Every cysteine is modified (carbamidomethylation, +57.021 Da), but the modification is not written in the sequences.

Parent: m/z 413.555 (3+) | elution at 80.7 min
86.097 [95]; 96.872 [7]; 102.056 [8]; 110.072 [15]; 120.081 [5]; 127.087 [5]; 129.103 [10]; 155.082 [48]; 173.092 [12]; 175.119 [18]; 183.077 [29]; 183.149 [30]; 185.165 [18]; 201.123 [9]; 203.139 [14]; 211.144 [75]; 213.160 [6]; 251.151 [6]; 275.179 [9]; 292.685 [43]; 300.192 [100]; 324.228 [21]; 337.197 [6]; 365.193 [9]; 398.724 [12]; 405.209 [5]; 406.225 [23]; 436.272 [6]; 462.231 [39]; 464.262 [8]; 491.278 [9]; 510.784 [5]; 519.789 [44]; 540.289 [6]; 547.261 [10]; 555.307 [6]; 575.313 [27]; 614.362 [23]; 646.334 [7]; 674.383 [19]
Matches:
#1 EAGGLHVIGTER: 99%
Monoisotopic mass: 1237.6415 Da
Intensity explained: 48%
Backbone bonds with an ion: 9 of 11
Residues the ladder does not order: G4-L5, T10-E11
Fragment annotation: immonium L/I 86.097, a1+ 102.056, immonium H 110.072, a2+ 173.092, y1+ 175.119, b2-H2O+ 183.077, VI-CO internal 185.165, VI internal 213.160, LH internal 251.151, GGLH internal 365.193, y3+ 405.209, y7++ 406.225, y4+ 462.231, y9++ 491.278, y10-H2O++ 510.784, y10++ 519.789, b6-H2O+ 547.261, y11++ 555.307, y5+ 575.313, b7-H2O+ 646.334, y6+ 674.383

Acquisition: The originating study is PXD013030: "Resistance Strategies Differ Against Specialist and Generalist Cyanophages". Experimental condition: organism: Synechococcus; treatment: cyanophage infection. The proteins underwent trypsin digestion. Tandem mass spectra were obtained on Q Exactive by means of HCD fragmentation.